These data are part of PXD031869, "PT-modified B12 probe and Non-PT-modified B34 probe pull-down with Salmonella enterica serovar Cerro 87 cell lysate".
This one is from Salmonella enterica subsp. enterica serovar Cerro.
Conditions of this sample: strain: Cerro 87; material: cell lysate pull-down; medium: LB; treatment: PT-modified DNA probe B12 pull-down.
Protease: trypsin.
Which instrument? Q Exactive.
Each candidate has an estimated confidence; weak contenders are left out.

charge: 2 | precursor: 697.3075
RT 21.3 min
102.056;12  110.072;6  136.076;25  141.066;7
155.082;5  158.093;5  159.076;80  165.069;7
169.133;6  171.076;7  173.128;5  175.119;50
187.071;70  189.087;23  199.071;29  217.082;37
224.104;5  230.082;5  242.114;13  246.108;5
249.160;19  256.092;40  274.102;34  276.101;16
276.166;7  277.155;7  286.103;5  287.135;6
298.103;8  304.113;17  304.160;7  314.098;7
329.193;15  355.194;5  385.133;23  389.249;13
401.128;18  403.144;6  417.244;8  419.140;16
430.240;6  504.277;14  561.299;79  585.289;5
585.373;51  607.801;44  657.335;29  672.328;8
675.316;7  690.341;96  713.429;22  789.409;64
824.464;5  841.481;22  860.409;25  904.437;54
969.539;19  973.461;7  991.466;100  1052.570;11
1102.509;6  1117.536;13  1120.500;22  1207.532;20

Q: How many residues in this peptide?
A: Peptide length = 13 residues.

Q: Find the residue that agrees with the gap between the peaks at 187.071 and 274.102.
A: The step is 87.031; serine (S) has residue mass 87.032 and matches it.

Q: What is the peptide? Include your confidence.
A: DASESDVEGSLER (almost certain)

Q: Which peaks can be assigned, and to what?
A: 175.12 (y(1)), 304.16 (y(2)), 417.24 (y(3)), 504.28 (y(4)), 561.30 (y(5)), 690.34 (y(6)), 789.41 (y(7)), 904.44 (y(8)), 991.47 (y(9)), 1120.50 (y(10)), 1207.53 (y(11)), 187.07 (b(2)), 274.10 (b(3)), 403.14 (b(4)), 158.09 (y(1)-NH3), 287.14 (y(2)-NH3), 672.33 (y(6)-H2O), 973.46 (y(9)-H2O), 1102.51 (y(10)-H2O), 256.09 (b(3)-H2O), 385.13 (b(4)-H2O), 159.08 (a(2)), 246.11 (a(3)), 189.09 (int SE-CO), 199.07 (int SE-H2O), 217.08 (int SE), 286.10 (int SES-H2O), 304.11 (int SES), 419.14 (int SESD), 102.06 (E immonium)

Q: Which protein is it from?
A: Succinate dehydrogenase flavoprotein subunit (sdhA, Q8ZQU3, Salmonella typhimurium), residues 431 to 443 (shared; other genes: 4).

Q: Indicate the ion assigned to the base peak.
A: The ion y(9) accounts for m/z 991.466: the last 9 residues (SDVEGSLER), charge 1+.